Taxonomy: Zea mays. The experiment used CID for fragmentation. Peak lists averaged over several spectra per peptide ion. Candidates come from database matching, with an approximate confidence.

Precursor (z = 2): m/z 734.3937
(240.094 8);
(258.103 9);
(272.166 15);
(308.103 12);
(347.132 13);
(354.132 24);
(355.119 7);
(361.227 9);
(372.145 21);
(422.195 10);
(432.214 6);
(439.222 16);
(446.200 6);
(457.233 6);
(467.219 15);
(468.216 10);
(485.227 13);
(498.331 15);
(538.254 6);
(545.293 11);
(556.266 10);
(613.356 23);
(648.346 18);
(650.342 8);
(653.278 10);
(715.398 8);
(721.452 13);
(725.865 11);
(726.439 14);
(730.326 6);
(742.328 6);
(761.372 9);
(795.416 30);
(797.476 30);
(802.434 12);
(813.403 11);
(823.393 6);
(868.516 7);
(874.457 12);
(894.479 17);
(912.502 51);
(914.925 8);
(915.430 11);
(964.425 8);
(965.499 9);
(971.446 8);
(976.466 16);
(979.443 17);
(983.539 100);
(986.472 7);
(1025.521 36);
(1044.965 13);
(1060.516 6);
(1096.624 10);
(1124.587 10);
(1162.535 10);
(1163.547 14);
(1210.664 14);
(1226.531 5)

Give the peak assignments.
272.166 (y2), 498.331 (y4), 613.356 (y5), 726.439 (y6), 797.476 (y7), 912.502 (y8), 983.539 (y9), 1096.624 (y10), 1210.664 (y11), 258.103 (b2), 372.145 (b3), 485.227 (b4), 556.266 (b5), 742.328 (b7), 894.479 (y8-H2O), 240.094 (b2-H2O), 354.132 (b3-H2O), 355.119 (b3-NH3), 467.219 (b4-H2O), 538.254 (b5-H2O), 653.278 (b6-H2O), 457.233 (a4), 725.865 (precursor-NH3++)

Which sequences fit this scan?
EQNIADAIDLLPR (0.99)

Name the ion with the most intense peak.
The signal at m/z 983.539 corresponds to y9, namely the last 9 residues (ADAIDLLPR), charge 1+.

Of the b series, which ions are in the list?
b2, b3, b4, b5 and b7.

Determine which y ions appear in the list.
y2, y4, y5, y6, y7, y8, y9, y10 and y11.